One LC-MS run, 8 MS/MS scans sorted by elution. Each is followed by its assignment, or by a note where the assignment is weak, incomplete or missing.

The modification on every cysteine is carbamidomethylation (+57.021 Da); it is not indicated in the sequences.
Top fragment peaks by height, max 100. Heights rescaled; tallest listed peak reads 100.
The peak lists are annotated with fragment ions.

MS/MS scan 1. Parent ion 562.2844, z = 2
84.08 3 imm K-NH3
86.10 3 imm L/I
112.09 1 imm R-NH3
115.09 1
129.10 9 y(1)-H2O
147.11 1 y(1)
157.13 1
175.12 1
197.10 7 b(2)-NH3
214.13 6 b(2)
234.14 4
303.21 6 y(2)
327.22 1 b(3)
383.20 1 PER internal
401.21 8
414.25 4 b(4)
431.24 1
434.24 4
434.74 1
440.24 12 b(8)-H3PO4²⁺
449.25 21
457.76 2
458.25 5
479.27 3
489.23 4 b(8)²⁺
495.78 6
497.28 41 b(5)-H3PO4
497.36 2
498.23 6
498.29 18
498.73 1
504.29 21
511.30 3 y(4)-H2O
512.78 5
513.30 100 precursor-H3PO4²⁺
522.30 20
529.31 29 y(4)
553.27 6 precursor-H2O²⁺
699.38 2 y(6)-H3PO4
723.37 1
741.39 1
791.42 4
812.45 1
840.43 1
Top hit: GRIST[Phospho]PERK (0.98)
PTMs: phosphorylation on T5

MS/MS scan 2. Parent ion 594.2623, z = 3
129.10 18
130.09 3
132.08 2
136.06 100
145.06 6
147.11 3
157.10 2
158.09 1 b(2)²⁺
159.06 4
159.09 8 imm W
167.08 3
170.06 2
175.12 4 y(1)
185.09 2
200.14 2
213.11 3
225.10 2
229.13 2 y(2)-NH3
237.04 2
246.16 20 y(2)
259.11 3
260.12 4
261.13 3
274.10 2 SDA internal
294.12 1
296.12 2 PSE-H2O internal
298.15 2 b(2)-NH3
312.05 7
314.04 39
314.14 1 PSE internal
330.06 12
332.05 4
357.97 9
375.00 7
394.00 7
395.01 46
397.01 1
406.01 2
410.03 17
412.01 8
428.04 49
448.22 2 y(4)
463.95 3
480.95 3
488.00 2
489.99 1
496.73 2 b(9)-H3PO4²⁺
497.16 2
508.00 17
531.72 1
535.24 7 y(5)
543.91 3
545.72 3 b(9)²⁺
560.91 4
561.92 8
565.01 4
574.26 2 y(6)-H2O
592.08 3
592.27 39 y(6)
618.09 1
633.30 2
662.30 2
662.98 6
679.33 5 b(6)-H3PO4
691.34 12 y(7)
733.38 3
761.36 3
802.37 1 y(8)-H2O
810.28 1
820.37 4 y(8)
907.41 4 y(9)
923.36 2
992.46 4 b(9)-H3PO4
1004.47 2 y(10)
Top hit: WKSHS[Phospho]APSEVGSSDAR (0.70); WKS[Phospho]HSAPSEVGSSDAR (0.25)

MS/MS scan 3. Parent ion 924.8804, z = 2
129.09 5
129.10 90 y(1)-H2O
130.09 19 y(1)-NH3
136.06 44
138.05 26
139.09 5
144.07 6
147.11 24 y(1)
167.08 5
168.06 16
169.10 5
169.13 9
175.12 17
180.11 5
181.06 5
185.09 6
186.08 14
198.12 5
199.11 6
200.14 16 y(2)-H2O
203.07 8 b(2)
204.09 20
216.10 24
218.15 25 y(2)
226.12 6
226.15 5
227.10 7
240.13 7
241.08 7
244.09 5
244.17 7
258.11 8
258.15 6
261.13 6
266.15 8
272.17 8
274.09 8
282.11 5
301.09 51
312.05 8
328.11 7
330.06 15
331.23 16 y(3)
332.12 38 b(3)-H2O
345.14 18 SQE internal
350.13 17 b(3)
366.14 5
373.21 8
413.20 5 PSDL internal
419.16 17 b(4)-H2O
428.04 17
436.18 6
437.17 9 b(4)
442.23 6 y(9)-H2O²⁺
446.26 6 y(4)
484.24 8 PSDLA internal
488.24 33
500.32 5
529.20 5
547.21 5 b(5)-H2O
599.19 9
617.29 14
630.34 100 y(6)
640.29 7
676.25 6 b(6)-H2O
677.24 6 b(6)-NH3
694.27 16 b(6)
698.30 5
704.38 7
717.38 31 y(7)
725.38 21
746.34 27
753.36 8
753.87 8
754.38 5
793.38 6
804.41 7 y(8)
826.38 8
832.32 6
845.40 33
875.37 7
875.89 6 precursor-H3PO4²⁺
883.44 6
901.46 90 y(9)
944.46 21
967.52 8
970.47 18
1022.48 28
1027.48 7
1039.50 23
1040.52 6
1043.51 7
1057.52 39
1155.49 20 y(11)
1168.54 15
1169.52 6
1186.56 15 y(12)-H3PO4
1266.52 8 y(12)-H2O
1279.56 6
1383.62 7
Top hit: DSFSQESS[Phospho]PSSPSDLAK (0.98)
PTMs: phosphorylation on S8

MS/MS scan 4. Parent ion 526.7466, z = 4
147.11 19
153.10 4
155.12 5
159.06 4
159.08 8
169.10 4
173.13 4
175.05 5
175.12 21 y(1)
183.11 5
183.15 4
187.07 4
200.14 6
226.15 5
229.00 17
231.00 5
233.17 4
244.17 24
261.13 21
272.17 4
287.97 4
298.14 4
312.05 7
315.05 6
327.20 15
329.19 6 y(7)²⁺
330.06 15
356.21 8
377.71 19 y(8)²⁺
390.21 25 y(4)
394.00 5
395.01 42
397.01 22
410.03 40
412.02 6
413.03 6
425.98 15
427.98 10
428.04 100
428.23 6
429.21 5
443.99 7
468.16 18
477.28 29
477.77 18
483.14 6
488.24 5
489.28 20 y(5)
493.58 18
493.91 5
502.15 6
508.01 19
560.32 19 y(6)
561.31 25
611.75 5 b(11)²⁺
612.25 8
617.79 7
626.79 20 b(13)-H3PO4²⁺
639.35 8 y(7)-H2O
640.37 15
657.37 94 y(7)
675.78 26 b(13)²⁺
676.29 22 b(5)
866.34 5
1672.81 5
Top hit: KRHS[Phospho]STGDSADAGPPAVGSAR (0.35); KRHSS[Phospho]TGDSADAGPPAVGSAR (0.30); KRHSST[Phospho]GDSADAGPPAVGSAR (0.15); KRHSSTGDS[Phospho]ADAGPPAVGSAR (0.05)

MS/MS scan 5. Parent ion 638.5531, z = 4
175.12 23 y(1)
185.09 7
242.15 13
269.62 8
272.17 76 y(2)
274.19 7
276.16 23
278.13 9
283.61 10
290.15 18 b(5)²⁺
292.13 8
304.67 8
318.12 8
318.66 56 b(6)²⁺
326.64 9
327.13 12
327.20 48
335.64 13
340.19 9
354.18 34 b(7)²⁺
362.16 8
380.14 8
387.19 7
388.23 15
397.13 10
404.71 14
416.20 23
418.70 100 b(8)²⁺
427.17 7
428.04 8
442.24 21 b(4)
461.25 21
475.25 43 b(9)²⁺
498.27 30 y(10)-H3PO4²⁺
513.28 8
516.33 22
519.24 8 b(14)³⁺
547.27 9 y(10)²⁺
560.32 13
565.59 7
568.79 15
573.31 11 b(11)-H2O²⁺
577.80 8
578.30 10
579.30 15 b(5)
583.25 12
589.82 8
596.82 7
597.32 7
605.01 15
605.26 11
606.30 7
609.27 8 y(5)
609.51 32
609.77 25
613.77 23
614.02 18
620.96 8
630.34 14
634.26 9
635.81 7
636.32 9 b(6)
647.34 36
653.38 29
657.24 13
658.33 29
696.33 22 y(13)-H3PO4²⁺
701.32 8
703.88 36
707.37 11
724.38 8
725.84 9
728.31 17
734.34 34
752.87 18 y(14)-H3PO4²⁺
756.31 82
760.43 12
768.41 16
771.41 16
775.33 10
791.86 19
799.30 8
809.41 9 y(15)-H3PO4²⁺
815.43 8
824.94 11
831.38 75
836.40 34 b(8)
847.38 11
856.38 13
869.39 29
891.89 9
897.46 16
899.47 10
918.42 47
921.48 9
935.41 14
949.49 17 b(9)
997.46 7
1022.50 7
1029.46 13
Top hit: ARVDHGAEIITQS[Phospho]PGRSSVAS[Phospho]PR (0.60); ARVDHGAEIIT[Phospho]QSPGRSSVAS[Phospho]PR (0.35)

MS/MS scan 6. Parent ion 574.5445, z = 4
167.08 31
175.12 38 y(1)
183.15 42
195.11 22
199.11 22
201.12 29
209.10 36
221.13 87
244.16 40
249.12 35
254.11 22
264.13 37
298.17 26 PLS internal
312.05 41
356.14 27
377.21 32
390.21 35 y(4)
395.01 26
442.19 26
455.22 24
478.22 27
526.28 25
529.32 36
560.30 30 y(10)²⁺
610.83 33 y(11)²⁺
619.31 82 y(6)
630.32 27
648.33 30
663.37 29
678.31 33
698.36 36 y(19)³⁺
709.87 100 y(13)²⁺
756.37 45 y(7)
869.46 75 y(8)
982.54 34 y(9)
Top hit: TTS[Phospho]PPLSIPTTHLIHQTAGSR (0.65); TTSPPLS[Phospho]IPTTHLIHQTAGSR (0.15); TT[Phospho]SPPLSIPTTHLIHQTAGSR (0.10); T[Phospho]TSPPLSIPTTHLIHQTAGSR (0.05)

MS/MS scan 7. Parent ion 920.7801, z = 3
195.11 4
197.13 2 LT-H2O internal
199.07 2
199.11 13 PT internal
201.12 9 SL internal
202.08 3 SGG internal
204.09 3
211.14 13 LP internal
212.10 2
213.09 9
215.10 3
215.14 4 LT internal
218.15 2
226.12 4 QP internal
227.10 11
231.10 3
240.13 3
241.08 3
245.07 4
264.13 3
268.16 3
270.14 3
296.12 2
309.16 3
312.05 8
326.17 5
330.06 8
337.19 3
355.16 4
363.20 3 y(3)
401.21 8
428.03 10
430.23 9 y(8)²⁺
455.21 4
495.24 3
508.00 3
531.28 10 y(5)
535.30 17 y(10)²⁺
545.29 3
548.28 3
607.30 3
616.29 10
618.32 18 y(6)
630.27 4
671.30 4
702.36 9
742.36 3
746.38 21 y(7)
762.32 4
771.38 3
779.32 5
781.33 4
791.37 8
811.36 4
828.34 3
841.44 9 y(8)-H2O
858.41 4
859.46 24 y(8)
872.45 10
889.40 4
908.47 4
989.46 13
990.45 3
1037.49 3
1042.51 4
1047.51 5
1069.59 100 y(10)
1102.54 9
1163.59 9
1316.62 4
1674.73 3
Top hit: SSQPHS[Phospho]PTSSLTSGGSLPLLQSPASTR (0.15); SSQPHSPTSSLTSGGS[Phospho]LPLLQSPASTR (0.10); SSQPHSPTSSLTS[Phospho]GGSLPLLQSPASTR (0.10); S[Phospho]SQPHSPTSSLTSGGSLPLLQSPASTR (0.05)

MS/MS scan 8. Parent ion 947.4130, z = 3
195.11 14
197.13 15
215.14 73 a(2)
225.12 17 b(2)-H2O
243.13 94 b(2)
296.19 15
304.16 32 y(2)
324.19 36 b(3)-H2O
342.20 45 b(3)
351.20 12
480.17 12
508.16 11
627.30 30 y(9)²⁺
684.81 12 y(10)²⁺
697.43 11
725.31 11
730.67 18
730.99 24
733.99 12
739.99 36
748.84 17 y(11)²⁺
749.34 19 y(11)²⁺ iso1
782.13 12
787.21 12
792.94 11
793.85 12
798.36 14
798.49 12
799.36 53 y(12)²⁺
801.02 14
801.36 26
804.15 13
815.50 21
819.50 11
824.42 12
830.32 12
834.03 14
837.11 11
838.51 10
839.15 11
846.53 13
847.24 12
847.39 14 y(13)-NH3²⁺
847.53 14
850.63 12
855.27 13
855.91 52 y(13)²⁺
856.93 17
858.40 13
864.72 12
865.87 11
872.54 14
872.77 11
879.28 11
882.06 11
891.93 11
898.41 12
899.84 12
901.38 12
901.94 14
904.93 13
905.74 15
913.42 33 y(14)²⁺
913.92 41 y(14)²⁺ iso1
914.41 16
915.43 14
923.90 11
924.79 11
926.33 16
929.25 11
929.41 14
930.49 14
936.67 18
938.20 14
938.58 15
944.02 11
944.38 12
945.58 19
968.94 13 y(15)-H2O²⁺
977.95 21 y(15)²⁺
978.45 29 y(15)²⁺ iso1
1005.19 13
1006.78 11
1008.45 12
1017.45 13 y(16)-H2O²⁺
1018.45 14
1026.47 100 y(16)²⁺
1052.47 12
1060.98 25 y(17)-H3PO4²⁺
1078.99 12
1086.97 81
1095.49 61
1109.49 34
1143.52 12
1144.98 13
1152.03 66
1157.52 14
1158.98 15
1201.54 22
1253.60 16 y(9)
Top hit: ELVLS[Phospho]S[Phospho]PEDLTQDFEEMKREER (0.99)
PTMs: phosphorylation on S5 and phosphorylation on S6

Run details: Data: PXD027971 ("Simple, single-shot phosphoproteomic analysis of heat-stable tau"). Species in the dataset: Macaca mulatta and Rattus norvegicus. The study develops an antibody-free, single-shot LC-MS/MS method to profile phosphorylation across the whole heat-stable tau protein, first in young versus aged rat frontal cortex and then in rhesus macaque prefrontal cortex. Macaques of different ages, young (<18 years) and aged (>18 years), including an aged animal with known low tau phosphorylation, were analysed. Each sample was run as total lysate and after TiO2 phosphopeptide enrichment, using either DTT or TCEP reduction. The sample: material: dorsolateral prefrontal cortex; time: 28.6 years of age; age group: aged; extract: heat-stable fraction, TiO2 phosphopeptide enrichment. Enzymatic digestion was performed using trypsin. The instrument used was Q Exactive.